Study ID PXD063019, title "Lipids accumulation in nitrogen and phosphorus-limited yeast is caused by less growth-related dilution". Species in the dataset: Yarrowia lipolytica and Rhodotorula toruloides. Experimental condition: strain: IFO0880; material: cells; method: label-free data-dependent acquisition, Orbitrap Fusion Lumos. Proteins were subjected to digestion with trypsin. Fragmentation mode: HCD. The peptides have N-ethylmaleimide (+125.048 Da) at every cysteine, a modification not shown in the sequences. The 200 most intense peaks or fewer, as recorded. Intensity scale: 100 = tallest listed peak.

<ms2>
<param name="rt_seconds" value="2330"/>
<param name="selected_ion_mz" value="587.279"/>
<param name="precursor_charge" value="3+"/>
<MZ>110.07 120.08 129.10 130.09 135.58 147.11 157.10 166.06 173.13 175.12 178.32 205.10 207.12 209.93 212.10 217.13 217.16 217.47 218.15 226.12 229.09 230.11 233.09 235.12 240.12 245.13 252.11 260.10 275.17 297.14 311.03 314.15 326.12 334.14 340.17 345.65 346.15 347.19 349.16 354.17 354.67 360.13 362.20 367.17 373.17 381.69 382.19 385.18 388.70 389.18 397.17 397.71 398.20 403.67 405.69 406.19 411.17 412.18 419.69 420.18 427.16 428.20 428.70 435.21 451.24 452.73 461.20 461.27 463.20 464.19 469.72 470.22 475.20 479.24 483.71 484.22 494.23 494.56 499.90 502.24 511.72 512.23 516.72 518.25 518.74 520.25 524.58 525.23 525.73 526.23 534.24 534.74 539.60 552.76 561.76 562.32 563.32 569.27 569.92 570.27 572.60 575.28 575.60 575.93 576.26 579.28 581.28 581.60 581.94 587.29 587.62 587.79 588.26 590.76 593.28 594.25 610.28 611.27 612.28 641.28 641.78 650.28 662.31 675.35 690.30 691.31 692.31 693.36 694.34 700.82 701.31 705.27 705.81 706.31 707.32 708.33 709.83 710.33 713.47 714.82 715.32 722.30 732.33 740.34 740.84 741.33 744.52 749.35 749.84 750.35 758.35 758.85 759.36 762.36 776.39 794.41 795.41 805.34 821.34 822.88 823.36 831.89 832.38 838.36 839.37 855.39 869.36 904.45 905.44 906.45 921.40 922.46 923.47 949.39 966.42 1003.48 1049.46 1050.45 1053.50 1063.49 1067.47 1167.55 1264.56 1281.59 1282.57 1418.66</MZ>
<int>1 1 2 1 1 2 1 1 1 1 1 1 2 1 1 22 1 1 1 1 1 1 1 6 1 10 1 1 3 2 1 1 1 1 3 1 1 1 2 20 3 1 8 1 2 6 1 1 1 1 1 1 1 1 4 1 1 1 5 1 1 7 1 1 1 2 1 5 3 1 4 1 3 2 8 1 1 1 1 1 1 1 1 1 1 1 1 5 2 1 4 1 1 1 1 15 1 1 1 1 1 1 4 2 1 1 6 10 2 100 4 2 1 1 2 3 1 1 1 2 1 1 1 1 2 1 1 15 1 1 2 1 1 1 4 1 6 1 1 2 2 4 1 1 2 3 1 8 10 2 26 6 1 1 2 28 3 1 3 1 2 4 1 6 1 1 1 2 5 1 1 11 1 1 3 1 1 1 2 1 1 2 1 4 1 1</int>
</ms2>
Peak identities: 147.11 = y1; 218.15 = y2; 275.17 = y3; 362.20 = y4; 461.27 = y5; 562.32 = y6; 693.36 = y7; 794.41 = y8; 397.71 = y8 2+; 922.46 = y9; 1053.50 = y10; 1167.55 = y11; 1281.59 = y12; 709.83 = y13 2+; 758.35 = y14 2+; 831.89 = y15 2+; 245.13 = b2; 479.24 = b4; 240.12 = b4 2+; 593.28 = b5; 297.14 = b5 2+; 707.32 = b6; 354.17 = b6 2+; 838.36 = b7; 419.69 = b7 2+; 966.42 = b8; 483.71 = b8 2+; 1067.47 = b9; 534.24 = b9 2+; 650.28 = b11 2+; 129.10 = y1-H2O; 130.09 = y1-NH3; 675.35 = y7-H2O; 776.39 = y8-H2O; 388.70 = y8-H2O 2+; 904.45 = y9-H2O; 905.44 = y9-NH3; 452.73 = y9-H2O 2+; 518.25 = y10-H2O 2+; 518.74 = y10-NH3 2+; 1264.56 = y12-NH3; 700.82 = y13-H2O 2+; 701.31 = y13-NH3 2+; 749.35 = y14-H2O 2+; 749.84 = y14-NH3 2+; 822.88 = y15-H2O 2+; 575.28 = b5-H2O; 690.30 = b6-NH3; 345.65 = b6-NH3 2+; 821.34 = b7-NH3; 411.17 = b7-NH3 2+; 949.39 = b8-NH3; 475.20 = b8-NH3 2+; 1049.46 = b9-H2O; 1050.45 = b9-NH3; 525.23 = b9-H2O 2+; 590.76 = b10-H2O 2+; 641.28 = b11-H2O 2+; 217.13 = a2; 451.24 = a4; 581.28 = precursor-H2O 3+; 581.60 = precursor-NH3 3+; 205.10 = internal TM-CO; 207.12 = internal PH-CO; 212.10 = internal QT-H2O; 229.09 = internal NN; 230.11 = internal QT; 233.09 = internal TM; 235.12 = internal PH; 252.11 = internal HN; 260.10 = internal MQ; 334.14 = internal TMT; 349.16 = internal PHN; 360.13 = internal NNM; 382.19 = internal FPH; 463.20 = internal PHNN; 594.25 = internal PHNNM; 722.30 = internal PHNNMQ; 110.07 = imm H; 120.08 = imm F; 346.15 = b6-NH3 2+ M+1; 354.67 = b6 2+ M+1; 420.18 = b7 2+ M+1; 484.22 = b8 2+ M+1; 525.73 = b9-H2O 2+ M+1; 526.23 = b9-H2O 2+ M+2; 534.74 = b9 2+ M+1; 563.32 = y6 M+1; 581.94 = precursor-NH3 3+ M+1; 641.78 = b11-H2O 2+ M+1; 708.33 = b6 M+1; 710.33 = y13 2+ M+1; 750.35 = y14-NH3 2+ M+1; 758.85 = y14 2+ M+1; 759.36 = y14 2+ M+2; 795.41 = y8 M+1; 832.38 = y15 2+ M+1; 839.37 = b7 M+1; 906.45 = y9-NH3 M+1; 923.47 = y9 M+1
Peptide matches:
1) PFPHNNMQTMTVSGAK (prob. 0.99)
Mods: none | Molecular formula: C75H118N22O23S2 | Calculated monoisotopic mass: 1758.8182 Da | Share of listed intensity explained: 65% | Neutral mass: 1758.815 Da | Order not shown by the fragments: none